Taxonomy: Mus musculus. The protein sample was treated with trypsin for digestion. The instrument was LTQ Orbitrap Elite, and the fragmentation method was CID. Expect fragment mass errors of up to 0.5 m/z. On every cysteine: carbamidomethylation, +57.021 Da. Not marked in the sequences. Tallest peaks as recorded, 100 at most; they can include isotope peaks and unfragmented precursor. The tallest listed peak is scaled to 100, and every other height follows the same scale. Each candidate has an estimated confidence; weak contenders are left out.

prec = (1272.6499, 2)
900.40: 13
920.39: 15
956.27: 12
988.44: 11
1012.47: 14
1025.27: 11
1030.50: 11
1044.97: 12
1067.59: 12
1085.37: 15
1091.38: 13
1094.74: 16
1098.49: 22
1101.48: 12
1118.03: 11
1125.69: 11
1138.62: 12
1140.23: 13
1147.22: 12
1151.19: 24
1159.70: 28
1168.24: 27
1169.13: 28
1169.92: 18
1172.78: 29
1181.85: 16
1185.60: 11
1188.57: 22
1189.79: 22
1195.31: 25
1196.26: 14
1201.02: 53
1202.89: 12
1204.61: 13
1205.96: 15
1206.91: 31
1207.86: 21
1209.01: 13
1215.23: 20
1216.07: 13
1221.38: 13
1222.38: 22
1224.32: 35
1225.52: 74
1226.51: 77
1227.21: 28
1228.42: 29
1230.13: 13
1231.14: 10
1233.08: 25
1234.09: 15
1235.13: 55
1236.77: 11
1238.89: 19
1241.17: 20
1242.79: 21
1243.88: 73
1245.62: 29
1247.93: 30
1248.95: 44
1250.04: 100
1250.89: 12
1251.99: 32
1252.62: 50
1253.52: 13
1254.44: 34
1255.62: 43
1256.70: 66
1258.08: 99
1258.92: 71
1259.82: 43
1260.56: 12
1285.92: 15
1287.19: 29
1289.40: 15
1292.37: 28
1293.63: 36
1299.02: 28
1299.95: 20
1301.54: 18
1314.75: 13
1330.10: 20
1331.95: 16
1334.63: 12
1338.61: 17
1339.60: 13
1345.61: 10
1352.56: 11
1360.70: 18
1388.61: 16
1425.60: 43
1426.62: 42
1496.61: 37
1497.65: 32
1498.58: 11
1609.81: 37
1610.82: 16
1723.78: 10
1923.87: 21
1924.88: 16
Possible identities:
* FSSWIGGSILASLGTFQQMWISK: fairly high
Modifications: none
Molecular formula: C119H178N28O32S
Matched intensity: 17%
Bond coverage: 8 of 22
From protein: Actin-like protein 6A (Actl6a, Q9Z2N8)
Location: 391-413
Protein's organism: Mus musculus
Neutral mass: 2543.285 Da
Order taken from the database: F1-I5, G6-I9, G14-T15, Q17-K23
Ion assignments: [(1225.52, "y10"), (1425.60, "y12"), (1426.62, "y12+i"), (1609.81, "y14"), (1496.61, "y13"), (1497.65, "y13+i"), (1188.57, "b12-H2O"), (1923.87, "y18"), (1301.54, "b13-H2O"), (1338.61, "y11"), (1610.82, "y14+i"), (1924.88, "y18+i"), (920.39, "y7"), (1339.60, "y11+i"), (1101.48, "b11-H2O"), (1067.59, "y8"), (1030.50, "b10-H2O")]